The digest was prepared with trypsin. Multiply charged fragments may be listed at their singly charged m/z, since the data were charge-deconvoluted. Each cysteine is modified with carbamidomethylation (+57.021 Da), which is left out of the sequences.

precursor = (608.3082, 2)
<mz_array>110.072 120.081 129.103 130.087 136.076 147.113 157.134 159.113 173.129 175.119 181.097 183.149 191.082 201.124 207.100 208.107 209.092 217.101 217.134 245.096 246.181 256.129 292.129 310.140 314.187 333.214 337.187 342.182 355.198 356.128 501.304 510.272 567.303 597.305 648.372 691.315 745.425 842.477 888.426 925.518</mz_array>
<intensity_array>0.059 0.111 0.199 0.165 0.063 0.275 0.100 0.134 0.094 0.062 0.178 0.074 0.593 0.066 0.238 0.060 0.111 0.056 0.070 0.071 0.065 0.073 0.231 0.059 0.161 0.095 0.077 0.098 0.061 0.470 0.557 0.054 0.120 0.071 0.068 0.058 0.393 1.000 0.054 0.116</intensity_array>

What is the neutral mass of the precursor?
In daltons, 1214.602, from (m/z − 1.00728) × 2.

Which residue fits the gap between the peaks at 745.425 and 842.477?
The distance between the peaks is 97.052, which fits the residue mass of proline (P), 97.053.

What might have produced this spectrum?
EPM[+15.9949]PPFPASVK - 99%

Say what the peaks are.
y(1) 147.113, y(2) 246.181, y(3) 333.214, y(5) 501.304, y(6) 648.372, y(7) 745.425, y(8) 842.477, y(1)-H2O 129.103, y(1)-NH3 130.087, y(9)-CH4SO 925.518, b(2)-H2O 209.092, b(3)-CH4SO 310.140, b(3)-H2O 356.128, int PM[+15.9949]-CO 217.101, int PM[+15.9949] 245.096, int PAS 256.129, int PPF 342.182, int PASV 355.198, int PPFPA 510.272, int PPFPAS 597.305, imm F 120.081

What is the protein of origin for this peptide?
Gephyrin (LOC118274458, A0A9R0DCC4, Spodoptera frugiperda), residues 238 to 248; it is shared, with other genes numbering 2.

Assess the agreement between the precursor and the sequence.
Compared with the calculated m/z (608.3075), the error amounts to +1.1 ppm.